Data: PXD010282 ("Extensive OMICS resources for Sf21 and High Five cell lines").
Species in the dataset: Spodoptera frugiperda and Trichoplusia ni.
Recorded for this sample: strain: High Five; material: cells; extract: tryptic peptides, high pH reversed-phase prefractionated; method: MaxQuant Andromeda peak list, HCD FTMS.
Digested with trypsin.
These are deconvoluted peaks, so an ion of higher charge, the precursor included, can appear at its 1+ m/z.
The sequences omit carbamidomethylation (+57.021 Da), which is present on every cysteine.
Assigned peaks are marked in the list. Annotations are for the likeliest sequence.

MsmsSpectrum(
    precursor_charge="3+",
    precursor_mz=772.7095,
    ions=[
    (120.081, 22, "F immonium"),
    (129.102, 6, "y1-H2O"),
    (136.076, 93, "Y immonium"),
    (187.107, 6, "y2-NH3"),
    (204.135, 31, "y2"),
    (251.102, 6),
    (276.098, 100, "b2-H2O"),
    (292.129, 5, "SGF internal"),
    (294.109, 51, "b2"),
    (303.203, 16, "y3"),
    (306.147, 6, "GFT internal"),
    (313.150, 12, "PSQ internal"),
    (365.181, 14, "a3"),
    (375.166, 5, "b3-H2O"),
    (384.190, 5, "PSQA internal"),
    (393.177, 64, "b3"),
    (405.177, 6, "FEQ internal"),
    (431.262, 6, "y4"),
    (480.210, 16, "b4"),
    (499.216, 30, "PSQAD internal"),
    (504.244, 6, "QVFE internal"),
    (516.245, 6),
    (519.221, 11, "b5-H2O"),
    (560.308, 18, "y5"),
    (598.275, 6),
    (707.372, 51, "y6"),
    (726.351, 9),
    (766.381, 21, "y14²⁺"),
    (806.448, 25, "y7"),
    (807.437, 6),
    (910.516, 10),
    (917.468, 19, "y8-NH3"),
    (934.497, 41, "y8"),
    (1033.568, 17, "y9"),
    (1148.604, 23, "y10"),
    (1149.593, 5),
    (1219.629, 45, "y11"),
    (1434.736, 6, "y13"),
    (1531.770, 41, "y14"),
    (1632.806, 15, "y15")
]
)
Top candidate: (carb)-SYVSGFTPSQADVQVFEQVGK 0.90
Mods: carbamylation on the N-terminus
Precursor error: -0.1 ppm
Matched intensity: 95%
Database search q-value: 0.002
Source protein: Elongation factor 1-beta' (LOC113507643, A0A7E5WZM8)
Precursor neutral mass: 2315.107 Da
Order not fixed by the main ion series: S1-Y2, G5-F6, S9-Q10, G20-K21